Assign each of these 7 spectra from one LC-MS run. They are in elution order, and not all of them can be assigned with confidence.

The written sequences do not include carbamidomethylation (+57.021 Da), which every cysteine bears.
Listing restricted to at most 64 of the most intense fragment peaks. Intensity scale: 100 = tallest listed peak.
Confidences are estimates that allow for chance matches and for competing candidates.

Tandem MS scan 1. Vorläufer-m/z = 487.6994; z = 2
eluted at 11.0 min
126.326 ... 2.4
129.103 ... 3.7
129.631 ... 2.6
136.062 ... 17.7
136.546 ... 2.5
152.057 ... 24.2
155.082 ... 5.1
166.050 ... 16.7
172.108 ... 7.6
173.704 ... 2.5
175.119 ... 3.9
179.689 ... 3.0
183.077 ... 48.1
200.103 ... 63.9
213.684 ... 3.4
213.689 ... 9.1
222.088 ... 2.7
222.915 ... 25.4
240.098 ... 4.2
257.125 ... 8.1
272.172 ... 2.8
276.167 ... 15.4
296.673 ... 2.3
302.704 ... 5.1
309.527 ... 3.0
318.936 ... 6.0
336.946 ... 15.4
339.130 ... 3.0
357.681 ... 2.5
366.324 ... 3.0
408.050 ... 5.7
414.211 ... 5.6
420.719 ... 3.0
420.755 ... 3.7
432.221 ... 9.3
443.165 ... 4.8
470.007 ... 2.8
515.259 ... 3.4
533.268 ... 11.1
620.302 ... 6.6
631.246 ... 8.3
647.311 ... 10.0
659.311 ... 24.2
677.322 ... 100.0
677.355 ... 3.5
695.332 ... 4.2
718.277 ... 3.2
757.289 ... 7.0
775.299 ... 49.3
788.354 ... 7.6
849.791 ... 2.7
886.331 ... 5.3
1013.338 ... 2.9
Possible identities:
1) AQGSTSS[Phospho]TR: 95%
Peak assignments:
* 172.108 = a2+
* 175.119 = y1+
* 183.077 = b2-NH3+
* 200.103 = b2+
* 240.098 = b3-NH3+
* 257.125 = b3+
* 276.167 = y2+
* 432.221 = y4-H3PO4+
* 443.165 = y3+
* 533.268 = y5-H3PO4+
* 620.302 = y6-H3PO4+
* 631.246 = y5+
* 677.322 = y7-H3PO4+
* 718.277 = y6+
* 757.289 = y7-H2O+
* 775.299 = y7+
* 886.331 = y8-NH3+

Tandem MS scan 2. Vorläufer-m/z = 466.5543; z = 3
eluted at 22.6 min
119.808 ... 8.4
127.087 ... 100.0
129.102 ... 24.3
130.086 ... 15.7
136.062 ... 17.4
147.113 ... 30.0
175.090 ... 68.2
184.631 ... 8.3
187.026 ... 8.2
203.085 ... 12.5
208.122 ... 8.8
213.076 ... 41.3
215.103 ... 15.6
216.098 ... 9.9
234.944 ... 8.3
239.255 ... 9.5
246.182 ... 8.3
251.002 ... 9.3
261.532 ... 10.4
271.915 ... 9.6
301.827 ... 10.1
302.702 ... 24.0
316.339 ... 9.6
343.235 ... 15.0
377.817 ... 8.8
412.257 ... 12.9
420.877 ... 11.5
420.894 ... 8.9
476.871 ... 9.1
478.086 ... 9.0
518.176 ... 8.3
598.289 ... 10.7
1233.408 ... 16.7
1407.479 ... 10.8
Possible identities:
1) AMVDSQQKS[Phospho]PVK: 85%
Peak assignments:
* 129.102 = y1-H2O+
* 130.086 = y1-NH3+
* 147.113 = y1+
* 175.090 = a2+
* 203.085 = b2+
* 246.182 = y2+
* 343.235 = y3+
* 412.257 = y4-H3PO4+
* 598.289 = y10++

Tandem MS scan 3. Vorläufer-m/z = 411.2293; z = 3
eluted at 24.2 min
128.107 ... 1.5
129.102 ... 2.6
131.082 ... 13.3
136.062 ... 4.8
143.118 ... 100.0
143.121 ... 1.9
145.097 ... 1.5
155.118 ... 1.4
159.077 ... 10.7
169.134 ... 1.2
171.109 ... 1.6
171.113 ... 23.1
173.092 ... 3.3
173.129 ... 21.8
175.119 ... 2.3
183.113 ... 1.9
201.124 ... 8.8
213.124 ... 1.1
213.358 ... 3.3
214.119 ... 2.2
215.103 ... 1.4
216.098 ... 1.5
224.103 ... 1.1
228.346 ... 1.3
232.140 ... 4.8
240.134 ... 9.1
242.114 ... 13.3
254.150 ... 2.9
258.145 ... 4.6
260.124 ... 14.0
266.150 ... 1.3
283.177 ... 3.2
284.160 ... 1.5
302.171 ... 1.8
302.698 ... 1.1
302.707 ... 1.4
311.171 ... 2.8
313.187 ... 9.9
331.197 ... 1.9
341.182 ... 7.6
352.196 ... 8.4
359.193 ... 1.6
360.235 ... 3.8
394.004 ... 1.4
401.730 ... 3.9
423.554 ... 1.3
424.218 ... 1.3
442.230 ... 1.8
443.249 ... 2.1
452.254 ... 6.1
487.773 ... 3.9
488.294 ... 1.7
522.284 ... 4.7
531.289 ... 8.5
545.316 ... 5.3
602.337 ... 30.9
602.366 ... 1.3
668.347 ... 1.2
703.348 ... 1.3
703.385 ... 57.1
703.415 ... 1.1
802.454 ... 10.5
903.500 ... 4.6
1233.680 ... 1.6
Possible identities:
1) GLSATVTGGQKGR: 99%
Peak assignments:
* 131.082 = int SA-CO
* 143.118 = a2+
* 145.097 = int AT-CO
* 159.077 = int SA
* 171.113 = b2+
* 173.092 = int AT
* 173.129 = int LS-CO
* 175.119 = y1+
* 183.113 = int LS-H2O
* 201.124 = int LS
* 216.098 = int TGG
* 232.140 = y2+
* 240.134 = b3-H2O+
* 242.114 = int SAT-H2O
* 258.145 = b3+
* 260.124 = int SAT
* 284.160 = int TVT-H2O
* 302.171 = int TVT
* 311.171 = b4-H2O+
* 352.196 = y7++
* 359.193 = int SATV
* 360.235 = y3+
* 401.730 = y8++
* 443.249 = y9-H2O++
* 452.254 = y9++
* 487.773 = y10++
* 488.294 = y4+
* 522.284 = y11-H2O++
* 531.289 = y11++
* 545.316 = y5+
* 602.337 = y6+
* 703.385 = y7+
* 802.454 = y8+
* 903.500 = y9+

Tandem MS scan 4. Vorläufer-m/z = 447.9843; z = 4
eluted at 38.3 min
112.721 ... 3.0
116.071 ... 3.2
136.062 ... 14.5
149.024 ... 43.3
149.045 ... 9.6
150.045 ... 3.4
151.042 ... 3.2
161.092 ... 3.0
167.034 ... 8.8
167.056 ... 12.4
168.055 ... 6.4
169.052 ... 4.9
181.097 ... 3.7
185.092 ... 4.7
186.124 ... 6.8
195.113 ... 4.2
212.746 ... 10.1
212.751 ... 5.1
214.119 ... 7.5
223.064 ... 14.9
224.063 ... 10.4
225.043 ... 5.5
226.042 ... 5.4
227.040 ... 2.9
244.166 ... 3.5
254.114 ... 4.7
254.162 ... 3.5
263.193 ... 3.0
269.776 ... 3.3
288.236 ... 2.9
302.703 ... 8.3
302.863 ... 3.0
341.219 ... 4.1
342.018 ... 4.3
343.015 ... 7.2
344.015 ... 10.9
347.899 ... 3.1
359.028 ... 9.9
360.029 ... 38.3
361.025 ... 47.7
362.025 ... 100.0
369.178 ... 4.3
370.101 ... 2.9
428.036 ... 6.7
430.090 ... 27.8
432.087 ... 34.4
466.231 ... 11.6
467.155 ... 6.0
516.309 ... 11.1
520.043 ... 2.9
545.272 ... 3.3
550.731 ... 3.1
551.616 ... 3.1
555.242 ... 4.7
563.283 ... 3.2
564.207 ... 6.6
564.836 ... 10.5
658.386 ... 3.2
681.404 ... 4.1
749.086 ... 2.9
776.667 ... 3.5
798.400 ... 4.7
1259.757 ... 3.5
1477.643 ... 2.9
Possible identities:
1) S[Phospho]TTPPPPPPRPPSRPK: 40%
2) STT[Phospho]PPPPPPRPPSRPK: 35%
3) ST[Phospho]TPPPPPPRPPSRPK: 15%
Peak assignments, assuming the first:
* 244.166 = y2+
* 369.178 = b4-H3PO4+
* 370.101 = b3+
* 466.231 = b5-H3PO4+
* 467.155 = b4+
* 516.309 = y9++
* 563.283 = b6-H3PO4+
* 564.207 = b5+
* 564.836 = y10++
* 681.404 = y6+

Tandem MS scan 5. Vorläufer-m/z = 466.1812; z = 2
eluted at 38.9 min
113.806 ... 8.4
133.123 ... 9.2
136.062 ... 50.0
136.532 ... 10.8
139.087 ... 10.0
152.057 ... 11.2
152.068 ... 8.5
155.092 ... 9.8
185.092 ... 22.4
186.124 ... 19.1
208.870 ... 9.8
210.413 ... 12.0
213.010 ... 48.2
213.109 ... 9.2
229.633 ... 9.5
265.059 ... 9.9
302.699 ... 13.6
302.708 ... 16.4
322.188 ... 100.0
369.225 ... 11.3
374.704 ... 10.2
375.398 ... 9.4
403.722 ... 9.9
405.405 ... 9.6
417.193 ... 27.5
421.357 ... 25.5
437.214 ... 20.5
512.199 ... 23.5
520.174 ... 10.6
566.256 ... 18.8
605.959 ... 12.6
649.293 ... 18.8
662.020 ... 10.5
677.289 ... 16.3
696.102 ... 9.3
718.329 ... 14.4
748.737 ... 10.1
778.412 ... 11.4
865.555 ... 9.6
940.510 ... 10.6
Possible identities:
1) SPT[Phospho]EDFR: 70%
2) S[Phospho]PTEDFR: 30%
Peak assignments, assuming the first:
* 185.092 = b2+
* 322.188 = y2+
* 417.193 = prec-H3PO4++
* 437.214 = y3+
* 512.199 = b5-H3PO4+
* 566.256 = y4+
* 649.293 = y5-H3PO4+

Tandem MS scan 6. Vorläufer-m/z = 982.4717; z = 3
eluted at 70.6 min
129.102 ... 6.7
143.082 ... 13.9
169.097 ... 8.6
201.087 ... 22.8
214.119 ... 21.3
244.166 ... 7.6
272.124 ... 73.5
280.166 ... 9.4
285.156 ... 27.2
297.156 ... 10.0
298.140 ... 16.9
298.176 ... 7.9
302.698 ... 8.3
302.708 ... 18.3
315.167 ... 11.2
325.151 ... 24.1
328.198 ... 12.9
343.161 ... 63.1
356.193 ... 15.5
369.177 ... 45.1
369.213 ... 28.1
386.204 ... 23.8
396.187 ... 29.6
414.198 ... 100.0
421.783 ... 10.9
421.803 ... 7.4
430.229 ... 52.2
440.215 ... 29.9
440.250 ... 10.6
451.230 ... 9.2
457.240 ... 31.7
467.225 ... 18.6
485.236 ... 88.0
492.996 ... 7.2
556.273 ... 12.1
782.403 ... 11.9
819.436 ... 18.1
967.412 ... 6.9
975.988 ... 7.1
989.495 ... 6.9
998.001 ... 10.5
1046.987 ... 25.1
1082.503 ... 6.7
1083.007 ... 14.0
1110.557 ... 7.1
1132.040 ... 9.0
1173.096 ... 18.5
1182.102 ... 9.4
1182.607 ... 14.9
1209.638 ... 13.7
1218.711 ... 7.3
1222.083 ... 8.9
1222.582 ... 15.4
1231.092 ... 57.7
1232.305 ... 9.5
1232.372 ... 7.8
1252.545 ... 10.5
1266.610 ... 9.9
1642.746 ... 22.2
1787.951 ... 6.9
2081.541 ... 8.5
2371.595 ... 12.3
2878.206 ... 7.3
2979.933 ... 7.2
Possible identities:
1) AEAAAAPTVAPGPAQPGHVSPTPATTS[Phospho]PGEK: 60%
2) AEAAAAPTVAPGPAQPGHVSPTPAT[Phospho]TSPGEK: 10%
3) AEAAAAPTVAPGPAQPGHVSPTPATT[Phospho]SPGEK: 10%
4) AEAAAAPTVAPGPAQPGHVS[Phospho]PTPATTSPGEK: 5%
Peak assignments, assuming the first:
* 129.102 = y1-H2O+
* 143.082 = int AA
* 169.097 = int AP
* 201.087 = b2+
* 214.119 = int AAA
* 272.124 = b3+
* 280.166 = int PTV-H2O
* 285.156 = int AAAA
* 297.156 = int PAQ
* 298.176 = int PTV
* 315.167 = y3-H2O+
* 325.151 = b4-H2O+
* 343.161 = b4+
* 369.213 = int APTV
* 386.204 = a5+
* 396.187 = b5-H2O+
* 414.198 = b5+
* 430.229 = y4+
* 451.230 = int PGPAQ
* 457.240 = a6+
* 467.225 = b6-H2O+
* 485.236 = b6+
* 782.403 = b9+
* 967.412 = y9+
* 989.495 = b12-H2O+
* 998.001 = y21-H3PO4++
* 1046.987 = y21++
* 1082.503 = y22++
* 1083.007 = y22++ iso1
* 1132.040 = y23++
* 1182.102 = y25-H3PO4++
* 1182.607 = y25-H3PO4++ iso1
* 1222.083 = y25-H2O++
* 1222.582 = y25-NH3++
* 1231.092 = y25++
* 1252.545 = y12+
* 1266.610 = y26++
* 1642.746 = y16+

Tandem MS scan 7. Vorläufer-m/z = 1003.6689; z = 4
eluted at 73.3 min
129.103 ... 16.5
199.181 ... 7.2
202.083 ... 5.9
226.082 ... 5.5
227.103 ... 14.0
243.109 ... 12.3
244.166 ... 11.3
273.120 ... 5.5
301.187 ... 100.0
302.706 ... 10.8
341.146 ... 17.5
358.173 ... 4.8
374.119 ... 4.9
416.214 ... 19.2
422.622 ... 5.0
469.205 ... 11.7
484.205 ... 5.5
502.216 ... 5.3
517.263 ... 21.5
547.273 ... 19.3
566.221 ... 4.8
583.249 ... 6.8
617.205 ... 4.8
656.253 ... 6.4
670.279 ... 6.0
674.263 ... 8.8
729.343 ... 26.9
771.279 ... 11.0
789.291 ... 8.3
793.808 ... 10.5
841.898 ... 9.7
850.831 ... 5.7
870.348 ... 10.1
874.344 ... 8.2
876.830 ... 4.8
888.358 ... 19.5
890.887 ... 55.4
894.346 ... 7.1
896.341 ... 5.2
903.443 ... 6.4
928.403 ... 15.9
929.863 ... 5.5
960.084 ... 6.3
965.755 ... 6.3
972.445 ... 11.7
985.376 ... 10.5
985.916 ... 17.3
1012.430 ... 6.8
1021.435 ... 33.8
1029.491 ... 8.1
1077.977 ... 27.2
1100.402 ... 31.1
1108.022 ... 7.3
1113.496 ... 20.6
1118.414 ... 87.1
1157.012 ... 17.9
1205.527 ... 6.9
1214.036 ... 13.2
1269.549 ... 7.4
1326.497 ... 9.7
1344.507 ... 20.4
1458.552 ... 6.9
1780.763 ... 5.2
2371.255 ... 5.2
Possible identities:
1) EDEKGDDVDDPENQNSALADTDASGGLTKES[Phospho]PDTNGPK: 75%
2) EDEKGDDVDDPENQNSALADTDASGGLT[Phospho]KESPDTNGPK: 5%
Peak assignments, assuming the first:
* 129.103 = y1-H2O+
* 202.083 = int NS
* 227.103 = int PE
* 243.109 = int NQ
* 244.166 = y2+
* 273.120 = int NSA
* 301.187 = y3+
* 341.146 = int PEN
* 374.119 = b3+
* 469.205 = int PENQ
* 484.205 = b4-H2O+
* 502.216 = b4+
* 583.249 = int PENQN
* 656.253 = b6-H2O+
* 670.279 = int PENQNS
* 674.263 = b6+
* 771.279 = b7-H2O+
* 789.291 = b7+
* 793.808 = b14++
* 850.831 = b15++
* 870.348 = b8-H2O+
* 888.358 = b8+
* 894.346 = b16++
* 929.863 = b17++
* 985.376 = b9-H2O+
* 1012.430 = y20-NH3++
* 1100.402 = b10-H2O+
* 1118.414 = b10+
* 1326.497 = b12-H2O+
* 1344.507 = b12+
* 1458.552 = b13+

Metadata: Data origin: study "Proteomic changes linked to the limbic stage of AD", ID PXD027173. The sample material stems from Homo sapiens. Sample details: material: brain tissue, CA1 field of hippocampus; clinical group: Alzheimer's disease (Braak stage III-IV); extract: Fe(III)-IMAC phosphopeptide enrichment. Cleaved with trypsin. Mass spectrometer Q Exactive HF, fragmentation HCD.